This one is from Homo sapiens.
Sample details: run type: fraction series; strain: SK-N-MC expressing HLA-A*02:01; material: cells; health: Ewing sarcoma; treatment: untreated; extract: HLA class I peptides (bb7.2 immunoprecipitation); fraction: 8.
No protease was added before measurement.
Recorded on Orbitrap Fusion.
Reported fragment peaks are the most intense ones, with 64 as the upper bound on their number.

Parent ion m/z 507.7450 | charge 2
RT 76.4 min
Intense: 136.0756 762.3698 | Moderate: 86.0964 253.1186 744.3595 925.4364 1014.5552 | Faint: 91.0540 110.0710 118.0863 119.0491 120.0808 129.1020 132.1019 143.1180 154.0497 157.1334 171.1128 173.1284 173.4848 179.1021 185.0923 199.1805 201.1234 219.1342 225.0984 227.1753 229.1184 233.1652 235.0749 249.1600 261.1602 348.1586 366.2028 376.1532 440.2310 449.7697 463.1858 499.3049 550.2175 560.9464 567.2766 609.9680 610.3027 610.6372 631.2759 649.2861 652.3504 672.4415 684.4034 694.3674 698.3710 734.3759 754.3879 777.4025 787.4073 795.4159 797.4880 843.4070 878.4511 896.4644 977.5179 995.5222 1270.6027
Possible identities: {"SM(ox)LDSVLYA": "99%"}
Modified residues: oxidation on M2 | Molecular formula: C44H71N9O16S | Monoisotopic mass: 1013.4739 Da | Error: +1.5 ppm | Matched intensity: 62% | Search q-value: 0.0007 | Protein match: Protein arginine N-methyltransferase 3 (PRMT3, O60678) | Organism: Homo sapiens | Precursor neutral mass: 1013.475 Da
What each peak is: immonium L/I at 86.0964; immonium Y at 136.0756; LD-28 internal at 201.1234; LD internal at 229.1184; b2 at 235.0749; y2 at 253.1186; b3 at 348.1586; y3 at 366.2028; M(ox)LD internal at 376.1532; b4 at 463.1858; b5 at 550.2175; b6-18 at 631.2759; b6 at 649.2861; b7-64 at 698.3710; a7 at 734.3759; b7-18 at 744.3595; b7 at 762.3698; b8 at 925.4364